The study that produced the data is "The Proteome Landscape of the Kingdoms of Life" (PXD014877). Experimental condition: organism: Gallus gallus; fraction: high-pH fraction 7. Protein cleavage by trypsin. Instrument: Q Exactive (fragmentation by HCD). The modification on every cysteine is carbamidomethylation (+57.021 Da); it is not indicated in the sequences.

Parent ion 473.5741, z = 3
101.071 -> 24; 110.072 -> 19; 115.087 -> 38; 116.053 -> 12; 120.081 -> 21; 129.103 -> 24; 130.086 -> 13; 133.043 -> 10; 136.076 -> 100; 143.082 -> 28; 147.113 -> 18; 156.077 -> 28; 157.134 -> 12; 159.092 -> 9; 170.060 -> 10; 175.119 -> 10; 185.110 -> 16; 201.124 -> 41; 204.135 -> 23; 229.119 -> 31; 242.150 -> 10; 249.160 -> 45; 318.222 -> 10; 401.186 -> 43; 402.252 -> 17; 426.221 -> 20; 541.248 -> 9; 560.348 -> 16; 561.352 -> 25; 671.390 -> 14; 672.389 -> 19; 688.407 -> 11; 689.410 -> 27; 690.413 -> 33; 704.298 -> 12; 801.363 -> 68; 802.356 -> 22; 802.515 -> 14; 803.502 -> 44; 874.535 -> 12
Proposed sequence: YIDILPYDHNR (99%)
Mods: none
Calculated mass: 1417.6990 Da
Mass error: +1.0 ppm
Bonds covered: 4 of 10
Stretches of unproven order: Y1-L5, P6-Y7, H9-N10
Peak labels: 136.08: Imm-Y | 801.36: y6 | 249.16: a2 | 401.19: y6++ | 426.22: y3 | 110.07: Imm-H | 175.12: y1 | 541.25: y4